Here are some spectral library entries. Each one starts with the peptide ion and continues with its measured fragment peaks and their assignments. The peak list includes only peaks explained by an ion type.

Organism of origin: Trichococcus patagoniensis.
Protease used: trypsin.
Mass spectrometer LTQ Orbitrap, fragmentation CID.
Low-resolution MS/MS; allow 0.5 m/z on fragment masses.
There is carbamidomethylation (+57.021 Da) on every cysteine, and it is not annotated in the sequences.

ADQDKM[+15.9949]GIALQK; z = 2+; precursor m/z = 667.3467
388.02 | 10 "y3"
429.99 | 29 "b4"
459.03 | 25 "y4"
565.31 | 76 "y10-H2O(2+)"
574.21 | 96 "y10(2+)"
629.14 | 30 "y6"
631.76 | 16 "y11(2+)"
658.18 | 100 "precursor-H2O(2+)"
776.22 | 32 "y7"
875.19 | 46 "b8"
946.16 | 29 "b9"
1019.18 | 17 "y9"
1059.18 | 44 "b10"
1187.19 | 32 "b11"
1188.07 | 6 "b11 13C"
Match probability: 99%

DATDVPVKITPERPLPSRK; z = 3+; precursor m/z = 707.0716
385.06 | 4 "b4-H2O"
402.93 | 8 "b4"
484.01 | 5 "b5-H2O"
501.95 | 7 "b5"
540.26 | 15 "y9(2+)"
573.08 | 39 "y15(3+)"
590.86 | 5 "y10(2+)"
645.21 | 22 "y17(3+)"
647.50 | 8 "y11(2+)"
658.52 | 14 "b18(3+)"
668.94 | 13 "y18(3+)"
697.36 | 6 "y6"
800.67 | 8 "y14-H2O(2+) or y14-NH3(2+)"
809.42 | 100 "y14(2+)"
858.91 | 7 "y15(2+)"
916.37 | 9 "y16(2+)"
967.19 | 7 "y17(2+)"
Match probability: 99%